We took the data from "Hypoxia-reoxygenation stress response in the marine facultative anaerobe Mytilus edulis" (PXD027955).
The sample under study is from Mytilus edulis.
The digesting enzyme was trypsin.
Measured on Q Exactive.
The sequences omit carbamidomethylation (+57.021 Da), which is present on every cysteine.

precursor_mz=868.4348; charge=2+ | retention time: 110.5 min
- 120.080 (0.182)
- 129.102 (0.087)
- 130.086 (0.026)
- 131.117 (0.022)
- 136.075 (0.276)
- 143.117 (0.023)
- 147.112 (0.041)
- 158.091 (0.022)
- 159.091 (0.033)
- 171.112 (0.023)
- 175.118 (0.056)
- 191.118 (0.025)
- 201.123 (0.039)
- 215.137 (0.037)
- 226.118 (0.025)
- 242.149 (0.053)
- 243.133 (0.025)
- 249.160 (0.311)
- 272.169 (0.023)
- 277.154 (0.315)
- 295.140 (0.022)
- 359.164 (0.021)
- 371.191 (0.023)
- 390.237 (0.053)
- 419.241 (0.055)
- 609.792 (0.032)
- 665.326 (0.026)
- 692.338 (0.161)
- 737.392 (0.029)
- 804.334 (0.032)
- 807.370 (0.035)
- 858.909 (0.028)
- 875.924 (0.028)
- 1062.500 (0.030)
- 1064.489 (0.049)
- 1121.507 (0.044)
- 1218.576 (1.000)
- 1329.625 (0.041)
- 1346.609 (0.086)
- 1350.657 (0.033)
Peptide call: YILQPGGSLDASDMLR
Confidence: 99%
Error: -3.5 ppm
Taxon: Mytilus edulis
Fragment annotation: y12 1218.576, b2 277.154, a2 249.160, imm. Y 136.075, y6 692.338, y1 175.118, y3 419.241, int. LQ 242.149, b3 390.237, y10 1064.489, int. SL 201.123, y7 807.370, y12++ 609.792, int. QP 226.118, y1-NH3 158.091